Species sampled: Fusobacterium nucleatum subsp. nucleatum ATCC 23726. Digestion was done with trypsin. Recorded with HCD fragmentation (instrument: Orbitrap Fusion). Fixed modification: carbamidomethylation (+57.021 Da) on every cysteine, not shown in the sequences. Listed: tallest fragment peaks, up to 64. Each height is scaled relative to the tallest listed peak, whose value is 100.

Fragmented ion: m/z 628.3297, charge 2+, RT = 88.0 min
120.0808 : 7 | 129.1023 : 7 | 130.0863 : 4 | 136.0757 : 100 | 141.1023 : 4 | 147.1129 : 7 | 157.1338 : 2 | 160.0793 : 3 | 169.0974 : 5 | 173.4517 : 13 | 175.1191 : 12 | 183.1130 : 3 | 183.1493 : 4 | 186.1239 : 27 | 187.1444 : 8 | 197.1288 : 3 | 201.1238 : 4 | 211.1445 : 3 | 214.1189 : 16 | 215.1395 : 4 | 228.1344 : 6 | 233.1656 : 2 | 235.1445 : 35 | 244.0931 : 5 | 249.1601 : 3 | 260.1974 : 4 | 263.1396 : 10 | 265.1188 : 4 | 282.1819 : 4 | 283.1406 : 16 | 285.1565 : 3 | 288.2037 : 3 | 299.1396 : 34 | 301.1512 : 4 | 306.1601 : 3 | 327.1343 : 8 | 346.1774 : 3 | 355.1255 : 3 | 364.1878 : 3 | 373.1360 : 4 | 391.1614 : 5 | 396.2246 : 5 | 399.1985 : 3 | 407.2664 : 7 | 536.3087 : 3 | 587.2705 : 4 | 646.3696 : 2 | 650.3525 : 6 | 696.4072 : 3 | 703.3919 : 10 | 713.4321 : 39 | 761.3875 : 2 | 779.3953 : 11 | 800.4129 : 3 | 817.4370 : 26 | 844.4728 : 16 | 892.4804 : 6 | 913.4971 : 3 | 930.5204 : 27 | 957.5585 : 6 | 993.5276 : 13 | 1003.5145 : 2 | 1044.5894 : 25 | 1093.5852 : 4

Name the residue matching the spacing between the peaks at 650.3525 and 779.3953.
A difference of 129.0428 is observed; it matches glutamate (E), residue mass 129.0426.

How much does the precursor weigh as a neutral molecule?
Using (m/z − 1.00728) × 2, the mass is 1254.645 Da.

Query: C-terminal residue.
Residue: lysine (K).

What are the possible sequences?
VYTLENEFLK
Conf.: almost certain

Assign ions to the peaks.
imm F = 120.0808; y(1)-H2O = 129.1023; y(1)-NH3 = 130.0863; imm Y = 136.0757; y(1) = 147.1129; a(2) = 235.1445; y(2) = 260.1974; b(2) = 263.1396; b(3)-H2O = 346.1774; ENE-H2O internal = 355.1255; b(3) = 364.1878; ENE internal = 373.1360; NEF internal = 391.1614; y(3) = 407.2664; y(4) = 536.3087; y(5) = 650.3525; y(6)-H2O = 761.3875; y(6) = 779.3953; y(7) = 892.4804; y(8) = 993.5276
Further peaks fit a co-eluting peptide: YYLNGNLLMR (2+, m/z 628.83): y(1) = 175.1191; y(2) = 306.1601; b(2) = 327.1343; y(5) = 646.3696; y(6) = 703.3919; y(7) = 817.4370; y(8) = 930.5204; y(9) = 1093.5852